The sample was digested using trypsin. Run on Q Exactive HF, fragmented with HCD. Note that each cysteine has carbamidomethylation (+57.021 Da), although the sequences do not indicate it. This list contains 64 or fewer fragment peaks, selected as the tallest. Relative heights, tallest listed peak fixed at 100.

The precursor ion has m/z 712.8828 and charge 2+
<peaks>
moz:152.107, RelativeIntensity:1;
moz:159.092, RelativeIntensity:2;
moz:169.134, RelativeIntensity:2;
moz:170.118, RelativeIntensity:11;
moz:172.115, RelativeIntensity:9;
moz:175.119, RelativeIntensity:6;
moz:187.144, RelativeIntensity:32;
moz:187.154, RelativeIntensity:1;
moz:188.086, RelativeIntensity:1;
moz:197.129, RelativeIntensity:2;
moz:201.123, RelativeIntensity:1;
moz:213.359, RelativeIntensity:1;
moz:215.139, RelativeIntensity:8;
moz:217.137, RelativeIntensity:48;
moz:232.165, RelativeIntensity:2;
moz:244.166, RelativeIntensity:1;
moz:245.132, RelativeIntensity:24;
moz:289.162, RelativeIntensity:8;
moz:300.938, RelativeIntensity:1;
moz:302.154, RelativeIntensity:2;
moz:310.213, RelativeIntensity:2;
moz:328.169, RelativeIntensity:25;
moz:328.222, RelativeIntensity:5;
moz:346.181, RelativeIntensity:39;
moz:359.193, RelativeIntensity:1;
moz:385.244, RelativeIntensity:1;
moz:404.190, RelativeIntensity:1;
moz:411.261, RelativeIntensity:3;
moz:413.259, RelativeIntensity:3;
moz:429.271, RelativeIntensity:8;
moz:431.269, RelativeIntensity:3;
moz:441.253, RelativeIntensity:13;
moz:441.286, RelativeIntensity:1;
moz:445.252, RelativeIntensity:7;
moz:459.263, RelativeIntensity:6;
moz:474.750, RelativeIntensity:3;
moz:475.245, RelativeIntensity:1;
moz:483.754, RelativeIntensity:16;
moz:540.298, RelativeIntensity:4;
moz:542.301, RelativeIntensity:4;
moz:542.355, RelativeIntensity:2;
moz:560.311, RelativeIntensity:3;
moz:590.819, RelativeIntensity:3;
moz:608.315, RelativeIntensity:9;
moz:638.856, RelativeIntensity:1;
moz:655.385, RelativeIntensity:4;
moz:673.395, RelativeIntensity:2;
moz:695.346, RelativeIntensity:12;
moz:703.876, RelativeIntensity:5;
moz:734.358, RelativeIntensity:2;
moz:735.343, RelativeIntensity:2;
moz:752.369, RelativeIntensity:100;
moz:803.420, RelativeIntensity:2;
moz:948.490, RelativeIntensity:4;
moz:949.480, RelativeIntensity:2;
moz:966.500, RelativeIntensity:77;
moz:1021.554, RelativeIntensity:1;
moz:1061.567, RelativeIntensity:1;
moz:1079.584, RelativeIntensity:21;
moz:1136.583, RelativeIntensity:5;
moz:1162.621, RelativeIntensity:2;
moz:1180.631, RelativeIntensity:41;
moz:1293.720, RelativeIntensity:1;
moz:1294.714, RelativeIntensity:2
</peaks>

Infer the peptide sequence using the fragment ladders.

The precursor sits at m/z 712.8828 with charge 2+, so the neutral mass is 1423.751 Da.

y-ion ladder, read starting at the C-terminus, from H2O plus a proton (19.018):
y1 175.119: +156.101 = R
y2 289.162: +114.043 = N
y? 445.252: +156.090 = maybe R, or G + V; order not shown
y? 608.315: +163.063 = Y
y? 695.346: +87.031 = S
y? 752.369: +57.023 = G
y? 966.500: +214.131 = maybe L/I + T; order not shown
y? 1180.631: +214.131 = maybe L/I + T; order not shown
y? 1293.720: +113.089 = L/I
What remains between the final y ion and the whole peptide (MH+)? 131.04 = M

b ions, from the N-terminus, starting at a proton (1.007):
b2 245.132: +244.125 = maybe F + P, or L/I + M; order not shown
b3 346.181: +101.049 = T
b4 459.263: +113.082 = L/I
b? 673.395: +214.132 = maybe L/I + T; order not shown
b? 1079.584: +406.189 = an open gap
The whole peptide (MH+ - H2O) lies 327.16 above the last b ion, matching an open gap

The complement of y 445.252 lies 99.07 from b 1079.584: V
The complement of y 289.162 lies 57.02 from b 1079.584: G

Sequence with mass gaps: MLTL[gap 214.132]GSYVGNR. L is written for L/I.

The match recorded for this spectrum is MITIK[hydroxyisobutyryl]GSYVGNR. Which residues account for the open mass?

Gap 214.132 -> K[hydroxyisobutyryl] (214.132)
Whole peptide: calculated 1423.749 Da, measured 1423.751.

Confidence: very likely, 90%
Fragment matches:
175.119	y1
289.162	y2
445.252	y4
608.315	y5
695.346	y6
752.369	y7
966.500	y8
483.754	y8^2
1180.631	y10
590.819	y10^2
1293.720	y11
245.132	b2
346.181	b3
459.263	b4
673.395	b5
1079.584	b9
540.298	b9^2
734.358	y7-18
735.343	y7-17
948.490	y8-18
949.480	y8-17
474.750	y8-18^2
475.245	y8-17^2
1162.621	y10-18
328.169	b3-18
441.253	b4-18
655.385	b5-18
1061.567	b9-18
217.137	a2
431.269	a4
703.876	parent-18^2
187.144	int. IT-28
197.129	int. IT-18
215.139	int. IT
328.222	int. IK[hydroxyisobutyryl]
359.193	int. K[hydroxyisobutyryl]GS
385.244	int. IK[hydroxyisobutyryl]G
411.261	int. TIK[hydroxyisobutyryl]-18
429.271	int. TIK[hydroxyisobutyryl]
542.355	int. ITIK[hydroxyisobutyryl]
1294.714	y11 iso1